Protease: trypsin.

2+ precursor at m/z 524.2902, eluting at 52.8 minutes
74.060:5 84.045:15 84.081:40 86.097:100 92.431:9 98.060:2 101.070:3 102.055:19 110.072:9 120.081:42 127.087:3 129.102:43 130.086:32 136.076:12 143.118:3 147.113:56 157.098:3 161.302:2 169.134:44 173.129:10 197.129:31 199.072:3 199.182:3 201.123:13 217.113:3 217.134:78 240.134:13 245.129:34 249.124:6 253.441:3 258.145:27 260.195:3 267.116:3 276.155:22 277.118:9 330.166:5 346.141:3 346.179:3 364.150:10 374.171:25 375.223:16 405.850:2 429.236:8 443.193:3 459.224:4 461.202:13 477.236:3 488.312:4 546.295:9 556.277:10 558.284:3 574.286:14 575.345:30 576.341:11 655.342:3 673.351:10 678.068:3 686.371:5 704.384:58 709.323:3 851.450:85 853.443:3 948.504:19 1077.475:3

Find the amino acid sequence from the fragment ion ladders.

At charge 2+, a precursor m/z of 524.2902 gives a neutral mass of 1046.566 Da.

y series read C-terminus first; origin at water plus a proton (19.018):
y1 147.113: +128.095 = K
y2 276.155: +129.042 = E
y3 375.223: +99.068 = V
y4 488.312: +113.089 = L/I
y5 575.345: +87.033 = S
y6 704.384: +129.039 = E
y7 851.450: +147.066 = F
y8 948.504: +97.054 = P
From: last y ion; to: whole peptide (MH+); difference: 99.07 = V

b ladder, read from the N-terminal end, beginning with a proton (1.007):
b2 197.129: +196.122 = a gap (could be P + V, in either order)
b? 673.351: +476.222 = an unresolved gap
Subtracting water and the last b ion from MH+: 356.21 = an unresolved gap

VPFESLVEK matches; calculated mass 1046.565 Da. Note that the steps do not separate L from I.

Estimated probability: 0.99
Annotation: 147.113 is y1; 276.155 is y2; 375.223 is y3; 488.312 is y4; 575.345 is y5; 704.384 is y6; 851.450 is y7; 948.504 is y8; 197.129 is b2; 673.351 is b6; 129.102 is y1-H2O; 130.086 is y1-NH3; 258.145 is y2-H2O; 686.371 is y6-H2O; 655.342 is b6-H2O; 169.134 is a2; 173.129 is internal-SL-CO; 201.123 is internal-SL; 217.134 is internal-PF-CO; 245.129 is internal-PF; 249.124 is internal-FE-CO; 277.118 is internal-FE; 330.166 is internal-ESL; 346.141 is internal-FES-H2O; 364.150 is internal-FES; 374.171 is internal-PFE; 429.236 is internal-ESLV; 461.202 is internal-PFES; 477.236 is internal-FESL; 574.286 is internal-PFESL; 84.045 is E-H2O immonium; 84.081 is K-NH3 immonium; 86.097 is L/I immonium; 102.055 is E immonium; 120.081 is F immonium